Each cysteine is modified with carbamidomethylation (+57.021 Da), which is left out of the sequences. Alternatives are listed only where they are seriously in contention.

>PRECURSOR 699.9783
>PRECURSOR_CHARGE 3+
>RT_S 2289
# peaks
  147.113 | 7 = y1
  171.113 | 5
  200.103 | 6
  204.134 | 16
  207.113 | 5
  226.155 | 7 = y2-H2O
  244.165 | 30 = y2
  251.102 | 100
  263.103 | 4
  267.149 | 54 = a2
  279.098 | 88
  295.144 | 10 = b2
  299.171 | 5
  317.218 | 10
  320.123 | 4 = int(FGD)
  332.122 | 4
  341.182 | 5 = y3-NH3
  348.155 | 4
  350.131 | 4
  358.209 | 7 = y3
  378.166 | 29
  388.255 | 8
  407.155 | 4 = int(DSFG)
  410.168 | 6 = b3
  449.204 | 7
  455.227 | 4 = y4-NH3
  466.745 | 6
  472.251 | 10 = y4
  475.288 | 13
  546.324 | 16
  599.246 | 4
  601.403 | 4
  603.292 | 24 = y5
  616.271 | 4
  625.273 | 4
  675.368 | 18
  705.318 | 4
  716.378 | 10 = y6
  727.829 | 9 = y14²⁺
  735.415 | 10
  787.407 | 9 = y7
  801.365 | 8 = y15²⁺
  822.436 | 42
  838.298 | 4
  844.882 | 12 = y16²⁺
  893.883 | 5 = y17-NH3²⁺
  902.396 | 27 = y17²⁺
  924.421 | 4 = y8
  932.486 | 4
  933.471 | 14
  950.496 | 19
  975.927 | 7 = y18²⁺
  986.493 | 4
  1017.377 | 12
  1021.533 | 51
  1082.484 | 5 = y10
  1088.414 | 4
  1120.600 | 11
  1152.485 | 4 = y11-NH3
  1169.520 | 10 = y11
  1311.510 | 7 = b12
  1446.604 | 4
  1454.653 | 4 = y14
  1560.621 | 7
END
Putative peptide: FFDSFGDLSSADAIMNNPK, carrying a sodium ion in place of a proton (+21.982 Da) at an undetermined site (strong)
Observed mass: 2096.913 Da

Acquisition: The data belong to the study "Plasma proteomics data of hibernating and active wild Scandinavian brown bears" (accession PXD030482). Origin (species): Ursus arctos arctos. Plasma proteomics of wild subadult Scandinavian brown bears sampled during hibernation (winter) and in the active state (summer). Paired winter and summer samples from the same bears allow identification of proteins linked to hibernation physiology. Conditions of this sample: material: blood plasma (EDTA); extract: 50K MWCO filter permeate. Proteins were cut into peptides with trypsin. Peptides were fragmented with HCD and the spectra were recorded on Q Exactive HF.